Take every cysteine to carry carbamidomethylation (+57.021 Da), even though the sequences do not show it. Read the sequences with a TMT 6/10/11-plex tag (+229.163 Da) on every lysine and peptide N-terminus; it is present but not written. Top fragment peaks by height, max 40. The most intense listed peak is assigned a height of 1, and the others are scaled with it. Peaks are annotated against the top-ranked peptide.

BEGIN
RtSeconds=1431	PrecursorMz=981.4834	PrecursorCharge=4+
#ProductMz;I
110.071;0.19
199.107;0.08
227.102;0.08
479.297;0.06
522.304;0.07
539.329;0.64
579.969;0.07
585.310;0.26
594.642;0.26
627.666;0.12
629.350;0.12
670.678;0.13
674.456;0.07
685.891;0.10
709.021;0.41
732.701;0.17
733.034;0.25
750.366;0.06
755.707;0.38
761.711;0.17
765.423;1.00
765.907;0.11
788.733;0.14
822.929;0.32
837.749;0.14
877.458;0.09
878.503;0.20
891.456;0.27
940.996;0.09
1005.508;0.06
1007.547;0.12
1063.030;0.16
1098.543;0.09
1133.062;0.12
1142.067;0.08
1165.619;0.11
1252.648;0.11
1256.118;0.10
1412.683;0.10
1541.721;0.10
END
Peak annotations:
  539.329 y_5
  765.423 y_7 +PE
  878.503 y_8 +I
  1007.547 y_9 +E
  1165.619 y_11 +GT
  1252.648 y_12 +S
  1412.683 y_13 +C
  1541.721 y_14 +E
  674.456 b_2 +SK
  479.297 b_4++ +PW
  629.350 b_7++ +GEN
  685.891 b_8++ +I
  765.907 b_9++ +C
  822.929 b_10++ +N
  891.456 b_11++ +H
  594.642 b_11+++
  940.996 b_12++ +V
  627.666 b_12+++
  1005.508 b_13++ +E
  670.678 b_13+++
  1063.030 b_14++ +D
  709.021 b_14+++
  1098.543 b_15++ +A
  732.701 b_15+++
  1142.067 b_16++ +S
  761.711 b_16+++
  1256.118 b_18++ +VE
  837.749 b_18+++
  522.304 y_5-NH3
  1133.062 b_16-H2O++
  199.107 internal-PE-CO
  227.102 internal-PE
  110.071 Imm-H
  733.034 b_15+++ isotope
Best hit: SKPWGENICNHVEDASVECSGTEIPEPGPLR
Match probability: 0.99
Modifications: only the fixed ones; Precursor error: +0.3 ppm; Observed mass: 3921.904 Da; Order not shown by the fragments: S1-K2, P3-W4, G5-N7, G21-T22, P25-E26, P27-R31

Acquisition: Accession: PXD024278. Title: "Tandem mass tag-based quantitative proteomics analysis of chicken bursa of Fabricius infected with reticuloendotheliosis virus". Derived from Gallus gallus. Recorded for this sample: strain: specific-pathogen-free chicken; material: bursa of Fabricius; fraction: 8. Proteolysis was carried out with trypsin. Acquired on Q Exactive Plus with HCD.